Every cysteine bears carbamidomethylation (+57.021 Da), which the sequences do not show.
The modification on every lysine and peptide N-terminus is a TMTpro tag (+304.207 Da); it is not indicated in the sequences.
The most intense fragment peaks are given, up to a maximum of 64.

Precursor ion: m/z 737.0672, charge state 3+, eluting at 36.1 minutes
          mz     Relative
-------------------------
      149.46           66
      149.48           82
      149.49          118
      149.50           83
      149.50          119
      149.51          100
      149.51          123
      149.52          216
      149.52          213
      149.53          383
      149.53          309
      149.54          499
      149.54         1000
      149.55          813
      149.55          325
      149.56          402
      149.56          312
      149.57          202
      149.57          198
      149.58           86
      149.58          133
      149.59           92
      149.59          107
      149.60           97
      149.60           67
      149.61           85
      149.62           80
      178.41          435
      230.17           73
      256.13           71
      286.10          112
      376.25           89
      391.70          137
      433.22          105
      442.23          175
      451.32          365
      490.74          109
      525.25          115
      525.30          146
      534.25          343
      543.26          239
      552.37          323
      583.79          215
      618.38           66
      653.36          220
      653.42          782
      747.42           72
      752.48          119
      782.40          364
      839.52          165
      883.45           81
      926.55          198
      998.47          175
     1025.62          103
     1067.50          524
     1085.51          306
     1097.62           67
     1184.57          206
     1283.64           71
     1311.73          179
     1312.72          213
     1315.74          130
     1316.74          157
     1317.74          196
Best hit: GYQETDSVVSSVTTK (confidence 99%)
Chemical formula: C83[13C]14H159N19[15N]4O34; Bonds covered: 13 of 14; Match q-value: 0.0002; Protein match: P2X purinoceptor 4 (P2RX4, Q99571); Location: 53-67; Organism: Homo sapiens; Observed mass: 2208.180 Da
What each peak is:
ion	m/z
y1	451.32
b2	525.30
y2	552.37
b3	653.36
y3	653.42
y4	752.48
b4	782.40
y5	839.52
b5	883.45
y6	926.55
b6	998.47
y7	1025.62
b7-H2O	1067.50
b7	1085.51
b8	1184.57
b9	1283.64

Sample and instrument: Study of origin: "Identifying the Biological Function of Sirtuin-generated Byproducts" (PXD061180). Origin (species): Homo sapiens. Sample details: strain: HCT116; material: cell lysate; extract: soluble fraction after 48-58 °C heat gradient; multiplexed treatments: water control, O-acetyl-ADP-ribose, ADP-ribose, nicotinamide, NAD, AMP (1 mM each). Proteins were cut into peptides with trypsin. Peptides were fragmented with HCD and the spectra were recorded on Orbitrap Fusion Lumos.